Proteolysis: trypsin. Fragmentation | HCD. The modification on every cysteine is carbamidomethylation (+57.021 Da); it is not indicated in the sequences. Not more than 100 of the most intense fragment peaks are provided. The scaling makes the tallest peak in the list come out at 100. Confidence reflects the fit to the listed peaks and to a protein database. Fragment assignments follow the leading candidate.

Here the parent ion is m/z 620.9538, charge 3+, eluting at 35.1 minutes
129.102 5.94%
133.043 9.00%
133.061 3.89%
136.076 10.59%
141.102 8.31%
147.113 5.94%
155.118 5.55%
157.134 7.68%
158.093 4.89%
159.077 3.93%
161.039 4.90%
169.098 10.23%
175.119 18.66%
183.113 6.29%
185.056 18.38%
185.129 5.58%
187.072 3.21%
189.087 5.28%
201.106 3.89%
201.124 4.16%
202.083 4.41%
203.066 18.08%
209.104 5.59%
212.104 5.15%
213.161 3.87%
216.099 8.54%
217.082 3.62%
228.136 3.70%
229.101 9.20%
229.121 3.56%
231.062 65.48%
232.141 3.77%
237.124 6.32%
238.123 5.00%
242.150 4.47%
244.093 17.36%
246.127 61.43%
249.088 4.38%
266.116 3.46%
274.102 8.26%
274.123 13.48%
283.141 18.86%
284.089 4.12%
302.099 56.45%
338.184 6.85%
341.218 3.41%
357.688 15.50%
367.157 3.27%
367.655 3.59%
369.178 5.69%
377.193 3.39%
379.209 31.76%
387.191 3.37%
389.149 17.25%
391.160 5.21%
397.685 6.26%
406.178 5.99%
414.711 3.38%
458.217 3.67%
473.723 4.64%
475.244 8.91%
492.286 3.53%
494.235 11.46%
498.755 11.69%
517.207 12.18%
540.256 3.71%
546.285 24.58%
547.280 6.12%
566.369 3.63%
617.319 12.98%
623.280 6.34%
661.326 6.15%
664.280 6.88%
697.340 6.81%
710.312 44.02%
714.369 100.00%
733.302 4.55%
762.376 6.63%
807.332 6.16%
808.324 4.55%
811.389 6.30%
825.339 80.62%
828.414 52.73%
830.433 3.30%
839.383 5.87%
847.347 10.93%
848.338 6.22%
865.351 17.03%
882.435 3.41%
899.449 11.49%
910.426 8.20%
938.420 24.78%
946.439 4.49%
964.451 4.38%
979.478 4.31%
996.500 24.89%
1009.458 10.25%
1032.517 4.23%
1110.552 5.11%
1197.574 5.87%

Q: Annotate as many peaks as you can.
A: 133.043 [a1], 136.076 [Imm-Y], 141.102 [int. PA-CO], 158.093 [y1-NH3], 169.098 [int. PA], 175.119 [y1], 201.124 [int. LD-CO], 202.083 [int. SN], 209.104 [int. AH], 212.104 [int. NP], 216.099 [int. DQ-CO], 229.121 [int. LD], 238.123 [y3 2+], 244.093 [int. DQ], 246.127 [a2], 274.123 [b2], 283.141 [int. NPA], 338.184 [y2], 357.688 [y6 2+], 377.193 [int. PAAH], 389.149 [b3], 391.160 [int. DQF], 414.711 [y7 2+], 458.217 [y3-NH3], 475.244 [y3], 498.755 [y9 2+], 517.207 [b4], 540.256 [int. PAAHY], 546.285 [y4], 617.319 [y5], 664.280 [b5], 697.340 [y6-NH3], 714.369 [y6], 733.302 [b6-H2O], 811.389 [y7-NH3], 828.414 [y7], 847.347 [b7-H2O], 848.338 [b7-NH3], 865.351 [b7], 882.435 [y8-NH3], 899.449 [y8], 979.478 [y9-NH3], 996.500 [y9], 1110.552 [y10], 1197.574 [y11]

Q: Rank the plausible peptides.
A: {"CLDQFSNPANPAAHYR": 0.99}

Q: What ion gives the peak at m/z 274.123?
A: At m/z 274.123: b2, corresponding to the first 2 residues (CL), charge 1+.